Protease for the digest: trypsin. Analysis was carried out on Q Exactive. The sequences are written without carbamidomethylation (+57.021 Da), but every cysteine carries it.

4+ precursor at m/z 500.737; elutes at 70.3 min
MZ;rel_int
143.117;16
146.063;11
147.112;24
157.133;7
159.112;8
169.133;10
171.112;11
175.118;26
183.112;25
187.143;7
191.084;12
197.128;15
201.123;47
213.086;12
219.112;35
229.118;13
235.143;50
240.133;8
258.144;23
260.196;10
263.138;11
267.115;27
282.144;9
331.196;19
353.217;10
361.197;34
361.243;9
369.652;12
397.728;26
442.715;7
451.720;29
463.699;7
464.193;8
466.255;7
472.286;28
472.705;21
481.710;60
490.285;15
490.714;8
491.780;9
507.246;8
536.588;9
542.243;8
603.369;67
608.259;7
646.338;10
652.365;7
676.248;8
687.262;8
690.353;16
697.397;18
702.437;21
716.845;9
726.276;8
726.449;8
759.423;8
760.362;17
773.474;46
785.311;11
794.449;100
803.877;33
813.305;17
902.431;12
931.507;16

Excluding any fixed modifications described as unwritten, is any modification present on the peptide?
No modifications to list.

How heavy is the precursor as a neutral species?
1998.919 Da; that is (m/z − 1.00728) times 4.

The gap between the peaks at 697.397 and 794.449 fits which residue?
They sit 97.052 apart, and that matches proline (P) (residue mass 97.053).

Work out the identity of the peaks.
{"y1": 175.118, "y4": 472.286, "y6": 697.397, "y7": 794.449, "y7 2+": 397.728, "y8": 931.507, "y8 2+": 466.255, "y12 2+": 716.845, "y13 2+": 760.362, "y13 3+": 507.246, "y14 2+": 803.877, "b2": 263.138, "a2": 235.143}

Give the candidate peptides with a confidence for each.
VYMSSGFCHHPPQPTVR, confident, 99%